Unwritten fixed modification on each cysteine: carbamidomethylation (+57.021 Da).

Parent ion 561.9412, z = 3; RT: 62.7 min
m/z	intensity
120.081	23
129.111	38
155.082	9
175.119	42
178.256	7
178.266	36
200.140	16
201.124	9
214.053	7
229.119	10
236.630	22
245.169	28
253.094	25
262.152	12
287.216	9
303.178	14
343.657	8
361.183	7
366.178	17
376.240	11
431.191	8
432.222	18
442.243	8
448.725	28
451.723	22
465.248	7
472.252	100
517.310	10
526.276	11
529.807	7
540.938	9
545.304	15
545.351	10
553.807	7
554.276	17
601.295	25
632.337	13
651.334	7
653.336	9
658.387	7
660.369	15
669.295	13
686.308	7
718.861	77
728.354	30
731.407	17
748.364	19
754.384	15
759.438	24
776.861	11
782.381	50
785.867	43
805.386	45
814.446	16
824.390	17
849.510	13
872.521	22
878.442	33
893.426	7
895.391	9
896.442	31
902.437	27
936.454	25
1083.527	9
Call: LDGRPNEPGFEPAER (confident)
Modifications: none
Elemental formula: C72H110N22O25
Calculated monoisotopic mass: 1682.8012 Da
Error: +0.3 ppm
Taxon: Rhizobium etli
Residues the ladder does not order: G3-R4, P5-N6, P12-E14
Fragment ions:
mz,ion
120.081,imm(F)
155.082,PG internal
175.119,y1
201.124,a2
229.119,b2
236.630,y4²⁺
431.191,EPGF internal
442.243,b4
451.723,y8²⁺
472.252,y4
601.295,y5
653.336,b6
728.354,y13²⁺
748.364,y6
754.384,a7
776.861,y14-H2O²⁺
782.381,b7
785.867,y14²⁺
805.386,y7
902.437,y8
936.454,b9
1083.527,b10
Apparently also in the isolation window: DHLVIVADSR, 2+, precursor 562.81. Ions: b2 253.094, y2 262.152, b3 366.178, b4 465.248, y6 660.369, y7 759.438, y8 872.521

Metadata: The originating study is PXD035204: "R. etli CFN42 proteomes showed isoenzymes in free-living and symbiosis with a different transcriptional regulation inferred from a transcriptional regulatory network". Organism(s): Rhizobium etli CFN 42. Conditions of this sample: strain: CFN42; material: free-living cells; setting: free-living culture; time: 6 h growth; medium: minimal medium with ammonium chloride and succinate. Proteins were subjected to digestion with trypsin. Run on LTQ, fragmented with HCD.